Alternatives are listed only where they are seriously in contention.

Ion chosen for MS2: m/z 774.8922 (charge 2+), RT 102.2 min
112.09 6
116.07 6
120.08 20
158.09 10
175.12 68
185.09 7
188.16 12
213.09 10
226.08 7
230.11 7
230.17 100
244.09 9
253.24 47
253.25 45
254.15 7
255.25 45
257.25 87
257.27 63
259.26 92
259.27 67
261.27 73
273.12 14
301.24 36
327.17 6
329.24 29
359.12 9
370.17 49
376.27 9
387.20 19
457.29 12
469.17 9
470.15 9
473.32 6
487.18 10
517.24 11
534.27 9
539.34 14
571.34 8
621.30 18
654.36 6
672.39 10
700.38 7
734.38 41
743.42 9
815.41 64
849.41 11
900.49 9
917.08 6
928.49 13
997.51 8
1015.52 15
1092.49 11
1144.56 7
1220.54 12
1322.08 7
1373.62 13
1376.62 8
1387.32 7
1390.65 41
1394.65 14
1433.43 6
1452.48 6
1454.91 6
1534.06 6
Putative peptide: [TMT6plex]-VQNEDISFPDR, probability 0.99
Formula: C64[13C]4H106N17[15N]O23 | Calculated mass: 1547.7783 Da | Precursor error: -5.4 ppm | Share of listed intensity explained: 45% | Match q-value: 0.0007 | Measured neutral mass: 1547.770 Da | Residues the ladder does not order: P9-D10
Peak identities:
112.09 6 R-NH3 immonium
116.07 6 none
120.08 20 F immonium
158.09 10 y1-NH3
175.12 68 y1
185.09 7 none
188.16 12 none
213.09 10 none
226.08 7 none
230.11 7 none
230.17 100 whole tag
244.09 9 none
253.24 47 none
253.25 45 none
254.15 7 none
255.25 45 none
257.25 87 none
257.27 63 none
259.26 92 none
259.27 67 none
261.27 73 none
273.12 14 y2-NH3
301.24 36 a1
327.17 6 none
329.24 29 b1
359.12 9 internal NED
370.17 49 y3-NH3
376.27 9 none
387.20 19 y3
457.29 12 b2
469.17 9 none
470.15 9 none
473.32 6 none
487.18 10 internal QNED
517.24 11 y4-NH3
534.27 9 y4
539.34 14 none
571.34 8 b3
621.30 18 y5
654.36 6 none
672.39 10 a4
700.38 7 b4
734.38 41 y6
743.42 9 none
815.41 64 b5
849.41 11 y7
900.49 9 a6
917.08 6 none
928.49 13 b6
997.51 8 b7-H2O
1015.52 15 b7
1092.49 11 y9
1144.56 7 none
1220.54 12 y10
1322.08 7 none
1373.62 13 none
1376.62 8 none
1387.32 7 none
1390.65 41 none
1394.65 14 none
1433.43 6 none
1452.48 6 none
1454.91 6 none
1534.06 6 none

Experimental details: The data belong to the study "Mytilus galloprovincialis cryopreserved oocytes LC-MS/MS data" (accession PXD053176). Organism: Mytilus galloprovincialis. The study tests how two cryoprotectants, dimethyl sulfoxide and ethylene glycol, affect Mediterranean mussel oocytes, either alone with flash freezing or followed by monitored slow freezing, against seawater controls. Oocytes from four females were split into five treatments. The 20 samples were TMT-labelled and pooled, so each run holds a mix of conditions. The sample: material: oocytes; multiplexed conditions: seawater control, DMSO 1.5 M, ethylene glycol 1.5 M, each cryoprotectant with flash freezing or monitored slow freezing; fraction: 1. Digest: trypsin. Spectrometer: LTQ Orbitrap Elite.